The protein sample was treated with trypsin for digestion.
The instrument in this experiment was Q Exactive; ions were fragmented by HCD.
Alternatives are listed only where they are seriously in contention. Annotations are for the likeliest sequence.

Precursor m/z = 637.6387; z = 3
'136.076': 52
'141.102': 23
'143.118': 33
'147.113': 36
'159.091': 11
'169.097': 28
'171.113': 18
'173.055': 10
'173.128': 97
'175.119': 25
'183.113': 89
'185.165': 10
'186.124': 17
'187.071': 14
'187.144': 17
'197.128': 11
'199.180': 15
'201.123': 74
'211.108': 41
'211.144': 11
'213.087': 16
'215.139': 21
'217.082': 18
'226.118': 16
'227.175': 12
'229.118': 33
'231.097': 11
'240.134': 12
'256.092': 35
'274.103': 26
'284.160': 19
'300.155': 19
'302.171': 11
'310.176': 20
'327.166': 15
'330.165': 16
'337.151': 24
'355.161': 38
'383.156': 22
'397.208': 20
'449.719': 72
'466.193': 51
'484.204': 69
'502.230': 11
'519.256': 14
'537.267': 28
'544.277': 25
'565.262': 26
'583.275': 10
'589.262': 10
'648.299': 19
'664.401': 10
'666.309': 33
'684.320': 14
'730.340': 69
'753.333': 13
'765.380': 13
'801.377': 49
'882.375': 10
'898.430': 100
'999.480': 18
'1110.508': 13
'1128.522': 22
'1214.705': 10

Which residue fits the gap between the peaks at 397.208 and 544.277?
Subtraction gives 147.069, which matches the residue mass of phenylalanine (F) (147.068).

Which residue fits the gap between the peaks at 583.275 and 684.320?
The distance between the peaks is 101.045, which fits the residue mass of threonine (T), 101.048.

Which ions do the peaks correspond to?
898.430 y8, 173.128 internal TV-CO, 183.113 a2, 201.123 internal TV, 449.719 y8++, 484.204 b5, 730.340 y6, 136.076 immonium Y, 466.193 b5-H2O, 801.377 y7, 211.108 b2, 355.161 a4, 147.113 y1, 256.092 internal GDT-H2O, 229.118 internal VE, 666.309 b7-H2O, 169.097 internal PA, 274.103 internal GDT, 565.262 b6-H2O, 544.277 y4, 141.102 internal PA-CO, 1128.522 y10, 383.156 b4, 310.176 y2, 397.208 y3, 284.160 internal TVT-H2O, 217.082 internal DT, 999.480 y9, 330.165 internal TVE, 226.118 internal PAG, 213.087 internal ET-H2O, 327.166 internal TPAG, 684.320 b7, 187.071 internal GE, 765.380 b8-H2O, 1110.508 y10-H2O, 240.134 a3, 231.097 internal ET, 302.171 internal TVT, 502.230 internal PAGEF, 589.262 internal PAGEFS, 583.275 b6, 173.055 internal GD

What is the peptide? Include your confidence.
(pyro)-QVGDTVTVETPAGEFSYK
Conf.: confident, 99%

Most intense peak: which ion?
m/z 898.430 is due to y8, that is, the last 8 residues (PAGEFSYK), charge 1+.

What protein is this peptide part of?
Transcription elongation factor GreA (greA, C7G5P5), residues 134 to 151.

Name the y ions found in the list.
y1, y2, y3, y4, y6, y7, y8, y9 and y10.

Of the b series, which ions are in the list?
b2, b4, b5, b6 and b7.